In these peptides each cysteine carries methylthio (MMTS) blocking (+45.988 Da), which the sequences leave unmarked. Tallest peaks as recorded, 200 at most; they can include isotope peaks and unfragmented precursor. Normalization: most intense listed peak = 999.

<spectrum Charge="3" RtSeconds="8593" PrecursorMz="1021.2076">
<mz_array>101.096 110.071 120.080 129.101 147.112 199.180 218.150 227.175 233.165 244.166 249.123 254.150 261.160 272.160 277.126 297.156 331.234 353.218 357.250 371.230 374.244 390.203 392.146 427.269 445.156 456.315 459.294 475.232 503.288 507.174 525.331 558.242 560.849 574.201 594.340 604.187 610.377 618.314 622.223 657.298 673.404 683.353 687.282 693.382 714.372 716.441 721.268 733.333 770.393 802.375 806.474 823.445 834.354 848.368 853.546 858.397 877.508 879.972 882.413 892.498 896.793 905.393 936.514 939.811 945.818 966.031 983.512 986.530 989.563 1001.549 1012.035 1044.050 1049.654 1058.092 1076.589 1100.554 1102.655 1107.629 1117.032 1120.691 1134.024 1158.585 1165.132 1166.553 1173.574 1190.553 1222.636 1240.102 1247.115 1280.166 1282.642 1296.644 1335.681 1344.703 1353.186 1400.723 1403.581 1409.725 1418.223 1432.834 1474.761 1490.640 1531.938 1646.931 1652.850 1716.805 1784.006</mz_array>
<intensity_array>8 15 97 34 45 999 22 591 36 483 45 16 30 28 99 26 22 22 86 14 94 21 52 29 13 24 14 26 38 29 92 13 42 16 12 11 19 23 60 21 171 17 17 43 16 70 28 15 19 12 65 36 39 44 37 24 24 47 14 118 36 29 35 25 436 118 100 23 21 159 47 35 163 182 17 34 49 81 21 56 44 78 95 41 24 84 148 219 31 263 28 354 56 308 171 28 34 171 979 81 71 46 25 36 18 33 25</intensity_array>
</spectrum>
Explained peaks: 147.11 y1 | 244.17 y2 | 357.25 y3 | 456.32 y4 | 427.27 y7^2+ | 1049.65 y9 | 525.33 y9^2+ | 1120.69 y10 | 560.85 y10^2+ | 673.40 y12^2+ | 1432.83 y13 | 1646.93 y15 | 892.50 y16^2+ | 966.03 y17^2+ | 1001.55 y18^2+ | 1058.09 y19^2+ | 1107.63 y20^2+ | 1165.13 y21^2+ | 1280.17 y23^2+ | 896.79 y24^3+ | 1418.22 y25^2+ | 945.82 y25^3+ | 1474.76 y26^2+ | 983.51 y26^3+ | 227.18 b2 | 374.24 b3 | 503.29 b4 | 618.31 b5 | 848.37 b7 | 1716.81 b15 | 1173.57 b21^2+ | 1247.12 b22^2+ | 1353.19 b24^2+ | 1409.73 b25^2+ | 129.10 y1-H2O | 1335.68 y24-H2O^2+ | 1400.72 b25-H2O^2+ | 199.18 a2 | 233.17 int(IF-CO) | 261.16 int(IF) | 297.16 int(PQA) | 390.20 int(IFE) | 392.15 int(FED) | 445.16 int(DDDV) | 507.17 int(FEDD) | 594.34 int(PVHFL) | 110.07 immonium H | 120.08 immonium F
Proposed peptides: {"IIFEDDDVLAFHDVSPQAPVHFLVIPK": 0.99}
Modifications: none; Molecular formula: C145H217N33O40; Theoretical neutral mass: 3060.5961 Da; Share of listed intensity explained: 71%; Bonds covered: 23 of 26; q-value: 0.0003; Observed mass: 3060.601 Da

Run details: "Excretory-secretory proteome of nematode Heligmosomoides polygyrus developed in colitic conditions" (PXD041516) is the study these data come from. Sample source (organism): Heligmosomoides polygyrus bakeri. Sample conditions: material: excretory-secretory products; time: L4 stage (6 days post infection). Proteolytic enzyme: trypsin. The data come from LTQ Orbitrap Elite.